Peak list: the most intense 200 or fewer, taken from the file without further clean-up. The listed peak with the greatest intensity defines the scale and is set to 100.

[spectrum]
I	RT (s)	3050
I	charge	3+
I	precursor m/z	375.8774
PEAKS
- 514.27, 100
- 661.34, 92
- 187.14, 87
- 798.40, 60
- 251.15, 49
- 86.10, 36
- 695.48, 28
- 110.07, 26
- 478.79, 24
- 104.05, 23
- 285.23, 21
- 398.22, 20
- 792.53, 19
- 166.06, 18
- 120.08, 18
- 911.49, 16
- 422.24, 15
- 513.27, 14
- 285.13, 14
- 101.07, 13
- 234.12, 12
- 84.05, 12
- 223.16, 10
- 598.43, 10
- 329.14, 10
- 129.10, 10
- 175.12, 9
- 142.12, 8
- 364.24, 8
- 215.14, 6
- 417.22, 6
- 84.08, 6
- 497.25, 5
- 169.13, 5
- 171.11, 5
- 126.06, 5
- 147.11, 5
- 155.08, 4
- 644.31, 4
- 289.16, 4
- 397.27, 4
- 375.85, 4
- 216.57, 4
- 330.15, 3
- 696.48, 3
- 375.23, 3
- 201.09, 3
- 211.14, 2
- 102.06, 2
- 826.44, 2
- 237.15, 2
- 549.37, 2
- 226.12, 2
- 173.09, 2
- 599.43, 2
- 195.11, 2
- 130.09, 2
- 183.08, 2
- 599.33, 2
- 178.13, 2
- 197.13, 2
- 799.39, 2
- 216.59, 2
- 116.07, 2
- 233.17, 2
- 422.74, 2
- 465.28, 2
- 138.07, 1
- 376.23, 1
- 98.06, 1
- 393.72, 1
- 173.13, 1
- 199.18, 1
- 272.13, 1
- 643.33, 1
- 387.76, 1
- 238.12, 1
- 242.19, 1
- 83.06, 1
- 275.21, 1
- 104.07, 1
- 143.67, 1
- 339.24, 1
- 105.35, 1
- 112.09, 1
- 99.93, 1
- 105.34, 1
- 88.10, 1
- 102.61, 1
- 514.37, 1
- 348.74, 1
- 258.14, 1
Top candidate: TILHFPQNR - 0.99
Chemical formula: C51H80N16O13
Monoisotopic mass: 1124.6091 Da
Mass error: +1.1 ppm
Explained intensity: 65%
Backbone bonds with an ion: 7 of 8
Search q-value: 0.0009
Protein match: Nucleolar pre-ribosomal-associated protein 1 (URB1, O60287)
Protein positions: 1605-1613
Organism: Homo sapiens
Stretches of unproven order: T1-I2
Peak annotations: 175.12 y1, 289.16 y2, 417.22 y3, 514.27 y4, 661.34 y5, 798.40 y6, 911.49 y7, 215.14 b2, 465.28 b4, 272.13 y2-NH3, 497.25 y4-NH3, 644.31 y5-NH3, 197.13 b2-H2O, 187.14 a2, 223.16 int. LH-CO, 226.12 int. PQ, 251.15 int. LH, 285.13 int. HF, 364.24 int. ILH, 398.22 int. LHF, 84.05 Imm-Q-NH3, 86.10 Imm-L/I, 101.07 Imm-Q, 110.07 Imm-H, 112.09 Imm-R-NH3, 120.08 Imm-F

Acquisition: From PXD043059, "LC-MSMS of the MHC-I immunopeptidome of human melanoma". The sample material stems from Homo sapiens. The spectra come from peptides that were not subjected to protease digestion. Mass spectrometer: orbitrap.